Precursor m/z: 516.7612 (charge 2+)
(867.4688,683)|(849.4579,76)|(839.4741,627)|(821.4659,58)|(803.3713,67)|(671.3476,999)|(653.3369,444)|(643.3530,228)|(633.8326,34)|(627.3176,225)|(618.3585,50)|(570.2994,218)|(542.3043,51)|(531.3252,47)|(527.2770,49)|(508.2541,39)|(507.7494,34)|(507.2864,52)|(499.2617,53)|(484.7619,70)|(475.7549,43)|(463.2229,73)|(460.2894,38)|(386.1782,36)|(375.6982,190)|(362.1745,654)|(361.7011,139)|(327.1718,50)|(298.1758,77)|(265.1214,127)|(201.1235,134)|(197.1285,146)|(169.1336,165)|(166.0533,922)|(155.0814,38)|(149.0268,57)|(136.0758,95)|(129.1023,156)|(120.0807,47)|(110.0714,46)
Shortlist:
#1 NRDLATPVM(ox), 0.99
Modifications: oxidation on M9
Precursor error: +0.8 ppm
Share of listed intensity explained: 82%
Cleavages seen: 6 of 8
Organism: Homo sapiens
Precursor neutral mass: 1031.508 Da
Order not fixed by the main ion series: N1-D3
Marked peaks: 166.0533 [y1+], 265.1214 [y2+], 362.1745 [y3+], 463.2229 [y4+], 386.1782 [b3+], 499.2617 [b4+], 570.2994 [b5+], 671.3476 [b6+], 867.4688 [b8+], 201.1235 [y2-CH4SO+], 298.1758 [y3-CH4SO+], 653.3369 [b6-H2O+], 327.1718 [b6-H2O++], 375.6982 [b7-H2O++], 849.4579 [b8-H2O+], 542.3043 [a5+], 643.3530 [a6+], 839.4741 [a8+], 484.7619 [p-CH4SO++], 169.1336 [internal PV-CO], 197.1285 [internal PV]

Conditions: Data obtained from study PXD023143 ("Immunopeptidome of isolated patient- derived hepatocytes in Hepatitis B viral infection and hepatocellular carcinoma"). The sample material stems from Homo sapiens. The study maps HLA class I peptides presented by primary hepatocytes isolated from liver tissue of patients with HBV infection and/or hepatocellular carcinoma, to find HBV-derived and tumour-associated antigen peptides for immunotherapy. Hepatocytes from tumour-free and tumour tissues were isolated without perfusion, HLA-I complexes were immunoprecipitated, and the eluted peptides were identified by LC-MS/MS. Sample details: extract: HLA-I bound peptides (immunoprecipitation). The experiment did not involve protease digestion of the sample. Instrument: Orbitrap Fusion Lumos; fragmentation: HCD.